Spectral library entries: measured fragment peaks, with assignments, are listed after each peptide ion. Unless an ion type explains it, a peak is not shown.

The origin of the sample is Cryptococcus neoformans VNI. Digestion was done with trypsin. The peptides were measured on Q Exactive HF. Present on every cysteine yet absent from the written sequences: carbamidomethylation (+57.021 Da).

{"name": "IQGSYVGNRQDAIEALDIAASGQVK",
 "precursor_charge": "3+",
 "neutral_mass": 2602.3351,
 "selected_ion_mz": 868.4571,
 "productMz": [86.10, 242.15, 660.37, 589.33, 518.29, 225.12, 147.11, 299.17, 431.26, 246.18, 386.20, 773.45, 648.33, 549.27, 314.17, 130.09, 101.07],
 "i": [999, 531, 235, 207, 166, 125, 124, 107, 101, 101, 64, 56, 52, 51, 45, 42, 40],
 "annotation": ["Imm-L/I", "b(2)", "y(7)", "y(6)", "y(5)", "b(2)-NH3", "y(1)", "b(3)", "y(4)", "y(2)", "b(4)", "y(8)", "b(6)", "b(5)", "internal AIE", "y(1)-NH3", "Imm-Q"]}
Confidence: 90%

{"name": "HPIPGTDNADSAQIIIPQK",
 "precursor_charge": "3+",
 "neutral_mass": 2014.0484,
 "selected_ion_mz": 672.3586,
 "productMz": [372.22, 86.10, 485.31, 348.20, 598.39, 101.07, 226.12, 235.12, 711.48, 70.07, 579.76, 200.10, 147.11, 553.25, 227.18, 129.10, 452.22, 242.15, 199.18, 330.19, 709.34, 87.06, 84.04, 159.08, 287.13, 88.04],
 "i": [999, 488, 283, 236, 219, 139, 130, 119, 117, 88, 70, 65, 63, 56, 55, 55, 55, 47, 45, 42, 40, 40, 40, 37, 37, 37],
 "annotation": ["y(3)", "Imm-L/I", "y(4)", "b(3)", "y(5)", "Imm-Q", "internal PQ", "b(2)", "y(6)", "Imm-P", "b(12)-H2O++", "internal AQ", "y(1)", "b(11)++", "internal II", "y(1)-H2O", "b(9)++", "internal QI", "internal II-CO", "b(3)-H2O", "b(14)++", "Imm-N", "Imm-Q-NH3", "internal GT", "internal SAQ", "Imm-D"]}
Confidence: 99%

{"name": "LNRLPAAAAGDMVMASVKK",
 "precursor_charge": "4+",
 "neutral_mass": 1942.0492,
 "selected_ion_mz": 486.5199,
 "productMz": [86.10, 72.08, 104.05, 70.07, 129.10, 159.08, 147.11, 663.39, 143.08, 532.34, 568.79, 115.09, 497.32, 461.31, 244.09, 533.28, 131.08, 525.79, 604.31, 665.41, 333.21, 384.23, 736.45, 275.21, 84.08],
 "i": [999, 796, 425, 369, 196, 194, 194, 189, 151, 143, 128, 125, 120, 107, 91, 81, 80, 78, 78, 77, 75, 72, 69, 67, 66],
 "annotation": ["Imm-L/I", "Imm-V", "Imm-M", "Imm-P", "y(1)-H2O", "internal AS", "y(1)", "y(6)", "internal AA", "y(5)", "y(11)++", "internal AA-CO", "b(4)", "y(4)", "internal AGD", "y(10)++", "internal AS-CO", "b(11)++", "y(12)++", "b(6)", "b(6)++", "b(3)", "b(7)", "y(2)", "Imm-K-NH3"]}
Confidence: 99%

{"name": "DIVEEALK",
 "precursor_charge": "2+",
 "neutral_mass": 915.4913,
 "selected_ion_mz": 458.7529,
 "productMz": [201.12, 688.39, 229.12, 589.32, 86.10, 72.08, 147.11, 429.20, 331.23, 260.20, 129.10, 344.70, 328.19, 88.04, 571.31, 130.09, 330.13, 358.16, 443.21, 84.08],
 "i": [999, 346, 270, 126, 107, 73, 40, 31, 30, 27, 20, 18, 18, 17, 16, 15, 13, 12, 12, 11],
 "annotation": ["a(2)", "y(6)", "b(2)", "y(5)", "Imm-L/I", "Imm-V", "y(1)", "internal VEEA", "y(3)", "y(2)", "y(1)-H2O", "y(6)++", "b(3)", "a(1)", "y(5)-H2O", "y(1)-NH3", "internal EEA", "internal VEE", "internal EEAL", "Imm-K-NH3"]}
Confidence: 99%